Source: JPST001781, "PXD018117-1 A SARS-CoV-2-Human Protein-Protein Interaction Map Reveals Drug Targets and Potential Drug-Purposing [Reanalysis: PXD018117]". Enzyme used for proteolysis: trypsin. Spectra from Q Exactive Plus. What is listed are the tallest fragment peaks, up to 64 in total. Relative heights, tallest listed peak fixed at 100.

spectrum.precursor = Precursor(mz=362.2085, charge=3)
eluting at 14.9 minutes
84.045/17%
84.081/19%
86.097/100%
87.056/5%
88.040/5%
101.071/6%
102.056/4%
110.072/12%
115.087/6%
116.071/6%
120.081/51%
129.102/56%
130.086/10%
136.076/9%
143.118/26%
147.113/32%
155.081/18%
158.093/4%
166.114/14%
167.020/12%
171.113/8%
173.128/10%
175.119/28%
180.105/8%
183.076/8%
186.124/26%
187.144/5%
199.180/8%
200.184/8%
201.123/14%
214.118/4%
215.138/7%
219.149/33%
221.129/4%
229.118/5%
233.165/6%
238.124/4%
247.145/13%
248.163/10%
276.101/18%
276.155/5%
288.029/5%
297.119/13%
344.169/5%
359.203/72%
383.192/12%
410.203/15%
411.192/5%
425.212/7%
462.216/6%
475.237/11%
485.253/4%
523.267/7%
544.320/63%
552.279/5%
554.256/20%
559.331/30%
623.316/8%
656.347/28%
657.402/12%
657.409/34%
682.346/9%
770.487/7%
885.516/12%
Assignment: QADIIGKPSR [0.99]
Elemental formula: C46H81N15O15 | Theoretical neutral mass: 1083.6037 Da | Mass error: +0.0 ppm | Bond coverage: 6 of 9 | Measured neutral mass: 1083.604 Da
Assigned peaks:
m/z 86.097: imm. L/I
m/z 359.203: y3
m/z 544.320: y5
m/z 175.119: y1
m/z 84.081: imm. K-NH3
m/z 84.045: imm. Q-NH3
m/z 410.203: b4-H2O
m/z 297.119: b3-H2O
m/z 885.516: y8
m/z 657.402: y6
m/z 180.105: y3 2+
m/z 183.076: b2-NH3
m/z 770.487: y7
m/z 101.071: a1
m/z 88.040: imm. D
m/z 158.093: y1-NH3